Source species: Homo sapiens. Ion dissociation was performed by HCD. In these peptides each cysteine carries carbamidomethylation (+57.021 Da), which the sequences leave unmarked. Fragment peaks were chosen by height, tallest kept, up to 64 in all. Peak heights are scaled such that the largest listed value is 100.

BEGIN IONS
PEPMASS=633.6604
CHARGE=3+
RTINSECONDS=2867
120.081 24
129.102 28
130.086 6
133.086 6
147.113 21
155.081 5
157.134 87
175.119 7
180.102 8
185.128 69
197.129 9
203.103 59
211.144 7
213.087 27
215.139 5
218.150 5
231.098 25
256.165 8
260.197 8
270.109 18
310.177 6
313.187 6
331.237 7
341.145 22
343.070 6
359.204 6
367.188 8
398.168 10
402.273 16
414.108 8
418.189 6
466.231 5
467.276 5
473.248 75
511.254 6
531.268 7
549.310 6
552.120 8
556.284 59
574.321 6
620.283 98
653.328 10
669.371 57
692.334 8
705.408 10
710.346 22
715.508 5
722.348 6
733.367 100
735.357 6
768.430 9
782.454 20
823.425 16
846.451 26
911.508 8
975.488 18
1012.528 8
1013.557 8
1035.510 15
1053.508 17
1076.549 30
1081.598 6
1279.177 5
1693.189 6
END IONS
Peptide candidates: {"ALAGPDQGITEILM[Oxidation]NRPS": "99%"}
Mods: oxidation on M14; Theoretical neutral mass: 1897.9568 Da; Precursor error: +1.4 ppm; Neutral mass: 1897.959 Da; Order taken from the database: A1-L2, P5-Q7, P17-S18
Annotated peaks: int. GP = 155.081, a2 = 157.134, b2 = 185.128, int. IT-H2O = 197.129, y2 = 203.103, int. PD = 213.087, int. IT = 215.139, int. TE = 231.098, b3 = 256.165, int. GPD = 270.109, b4 = 313.187, int. PDQ = 341.145, y3 = 359.204, y6++ = 367.188, int. GPDQ = 398.168, int. M[Oxidation]NR = 418.189, y4 = 473.248, int. PDQGI = 511.254, int. LM[Oxidation]NR = 531.268, y5-CH4SO = 556.284, y5 = 620.283, b7 = 653.328, y6-CH4SO = 669.371, b8-H2O = 692.334, b8 = 710.346, y6 = 733.367, y7-CH4SO = 782.454, b9 = 823.425, y7 = 846.451, y8 = 975.488, b11-H2O = 1035.510, y9 = 1076.549